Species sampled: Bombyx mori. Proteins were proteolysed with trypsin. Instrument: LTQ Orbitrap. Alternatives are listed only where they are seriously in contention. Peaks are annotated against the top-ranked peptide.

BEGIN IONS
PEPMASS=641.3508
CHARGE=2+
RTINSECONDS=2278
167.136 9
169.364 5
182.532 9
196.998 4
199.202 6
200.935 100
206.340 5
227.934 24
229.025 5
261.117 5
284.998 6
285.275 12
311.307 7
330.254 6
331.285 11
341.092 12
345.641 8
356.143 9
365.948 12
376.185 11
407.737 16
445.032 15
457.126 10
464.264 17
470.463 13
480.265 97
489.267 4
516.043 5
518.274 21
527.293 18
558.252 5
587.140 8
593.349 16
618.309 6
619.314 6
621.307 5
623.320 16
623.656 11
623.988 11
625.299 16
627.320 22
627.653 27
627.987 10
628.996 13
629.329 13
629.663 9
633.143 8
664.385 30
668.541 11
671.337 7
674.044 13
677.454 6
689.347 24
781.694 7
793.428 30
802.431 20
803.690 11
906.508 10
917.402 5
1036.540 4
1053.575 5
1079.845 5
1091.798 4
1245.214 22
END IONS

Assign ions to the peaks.
y4 at 480.265, y5 +L at 593.349, y6 +A at 664.385, y7 +E at 793.428, y8 +L at 906.508, y9 +F at 1053.575, y9 2+ at 527.293, b3 +N(+0.98)IF at 376.185, b4 +L at 489.267, b5 +E at 618.309, b6 +A at 689.347, b7 +L at 802.431, b9 +PH at 1036.540, b6-H2O at 671.337

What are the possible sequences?
1. N(+0.98)IFLEALPHAR | high, 99%

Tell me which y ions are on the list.
y4, y5, y6, y7, y8 and y9.